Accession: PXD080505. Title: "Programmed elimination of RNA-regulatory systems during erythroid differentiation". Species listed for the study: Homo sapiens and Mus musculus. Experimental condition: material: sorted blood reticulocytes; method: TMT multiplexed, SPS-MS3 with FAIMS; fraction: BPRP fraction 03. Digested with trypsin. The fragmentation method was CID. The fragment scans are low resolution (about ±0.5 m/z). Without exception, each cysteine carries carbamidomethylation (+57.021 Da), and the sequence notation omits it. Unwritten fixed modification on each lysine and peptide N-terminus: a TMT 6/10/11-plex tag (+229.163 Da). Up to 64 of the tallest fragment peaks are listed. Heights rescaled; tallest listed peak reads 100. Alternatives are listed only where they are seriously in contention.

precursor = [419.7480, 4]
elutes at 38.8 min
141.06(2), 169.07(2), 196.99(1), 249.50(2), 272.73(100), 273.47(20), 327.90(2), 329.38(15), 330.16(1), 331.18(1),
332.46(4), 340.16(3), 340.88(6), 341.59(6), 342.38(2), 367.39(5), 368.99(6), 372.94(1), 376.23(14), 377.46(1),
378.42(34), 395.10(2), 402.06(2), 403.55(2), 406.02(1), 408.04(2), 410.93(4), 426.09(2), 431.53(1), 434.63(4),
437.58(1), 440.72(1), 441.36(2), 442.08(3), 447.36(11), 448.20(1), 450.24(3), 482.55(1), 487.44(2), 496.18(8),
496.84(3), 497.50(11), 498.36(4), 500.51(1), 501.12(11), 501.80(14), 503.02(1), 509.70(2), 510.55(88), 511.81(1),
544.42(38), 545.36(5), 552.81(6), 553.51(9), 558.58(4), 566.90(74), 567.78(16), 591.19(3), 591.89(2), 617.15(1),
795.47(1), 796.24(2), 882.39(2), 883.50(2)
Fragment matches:
272.73  y3++
329.38  y4++
367.39  b1+
376.23  y1+
378.42  b7+++
441.36  y6++
447.36  y2+
448.20  y2+ 13C
496.18  b2+
501.12  b6-H2O++
510.55  b6++
544.42  y3+
545.36  y3+ 13C
566.90  b7++
591.19  y8++
882.39  b5+
Suggested sequence: HEWLSHLPAK
Conf.: 99%
Formula: C73[13C]8H124N18[15N]2O18
Explained intensity: 70%
Bonds covered: 8 of 9
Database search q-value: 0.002
Protein's organism: Mus musculus
Residues the ladder does not order: W3-L4